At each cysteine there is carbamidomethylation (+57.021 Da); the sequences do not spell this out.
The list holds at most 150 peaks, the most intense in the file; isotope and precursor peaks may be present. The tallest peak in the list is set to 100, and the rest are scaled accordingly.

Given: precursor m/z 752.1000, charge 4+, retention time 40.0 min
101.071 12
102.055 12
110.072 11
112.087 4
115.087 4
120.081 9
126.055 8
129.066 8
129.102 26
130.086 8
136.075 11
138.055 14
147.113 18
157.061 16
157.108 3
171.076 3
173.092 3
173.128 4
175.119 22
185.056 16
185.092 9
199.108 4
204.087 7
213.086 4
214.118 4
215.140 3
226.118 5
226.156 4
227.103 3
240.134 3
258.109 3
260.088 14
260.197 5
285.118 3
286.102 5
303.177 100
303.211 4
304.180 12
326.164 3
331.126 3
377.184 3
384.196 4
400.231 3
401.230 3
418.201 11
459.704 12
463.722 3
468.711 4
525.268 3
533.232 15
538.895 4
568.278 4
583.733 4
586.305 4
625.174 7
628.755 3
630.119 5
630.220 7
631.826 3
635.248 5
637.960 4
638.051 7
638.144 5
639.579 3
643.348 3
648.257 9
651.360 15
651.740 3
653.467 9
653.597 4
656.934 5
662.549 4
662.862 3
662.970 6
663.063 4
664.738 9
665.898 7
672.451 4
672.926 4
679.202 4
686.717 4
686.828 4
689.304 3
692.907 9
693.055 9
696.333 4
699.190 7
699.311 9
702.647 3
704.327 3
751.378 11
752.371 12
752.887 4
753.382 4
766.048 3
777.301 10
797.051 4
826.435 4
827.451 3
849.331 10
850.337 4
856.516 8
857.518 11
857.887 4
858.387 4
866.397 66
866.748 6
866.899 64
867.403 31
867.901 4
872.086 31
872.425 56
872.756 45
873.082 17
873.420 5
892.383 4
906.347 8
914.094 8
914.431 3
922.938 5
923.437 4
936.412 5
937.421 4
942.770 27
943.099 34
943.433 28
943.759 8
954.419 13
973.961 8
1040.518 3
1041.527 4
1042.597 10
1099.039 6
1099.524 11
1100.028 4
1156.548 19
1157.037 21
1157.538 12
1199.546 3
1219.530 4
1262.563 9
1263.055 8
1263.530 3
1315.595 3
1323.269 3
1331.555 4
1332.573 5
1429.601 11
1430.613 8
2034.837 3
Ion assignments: 175.119 is y(1) +R | 303.177 is y(2) +Q | 418.201 is y(3) +D | 533.232 is y(4) +D | 648.257 is y(5) +D | 777.301 is y(6) +E | 906.347 is y(7) +E | 1331.555 is y(11) | 866.397 is y(14)²⁺ +PFR | 922.938 is y(15)²⁺ +L | 872.086 is y(22)³⁺ | 157.108 is y(1)-H2O | 258.109 is y(4)-H2O²⁺ | 857.887 is y(14)-NH3²⁺ | 213.086 is b(2)-CH4SO | 401.230 is internal PFR | 101.071 is imm(Q) | 102.055 is imm(E) | 112.087 is imm(R-NH3) | 120.081 is imm(F) | 304.180 is y(2) iso1 | 858.387 is y(14)-NH3²⁺ iso1 | 866.899 is y(14)²⁺ iso1 | 867.403 is y(14)²⁺ iso2 | 867.901 is y(14)²⁺ iso3 | 872.425 is y(22)³⁺ iso1 | 872.756 is y(22)³⁺ iso2 | 923.437 is y(15)²⁺ iso1
Peptide: [Acetyl]-M[Oxidation]SDPERGQTTLPFRPVTQEEDDDQR 90%
Molecular formula: C123H193N37O49S; Matched intensity: 39%; Protein: Structural maintenance of chromosomes protein 6 (SMC6, Q96SB8); Species: Homo sapiens; Measured neutral mass: 3004.371 Da; Order taken from the database: M1-D3, P4-T10, P12-R14, P15-Q18

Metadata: The sample was taken from Homo sapiens. The sample: material: peripheral blood mononuclear cells; treatment: untreated control; extract: nuclear proteins; method: Q Exactive LC-MS/MS. Enzyme used for proteolysis: trypsin. How were the ions fragmented? By HCD.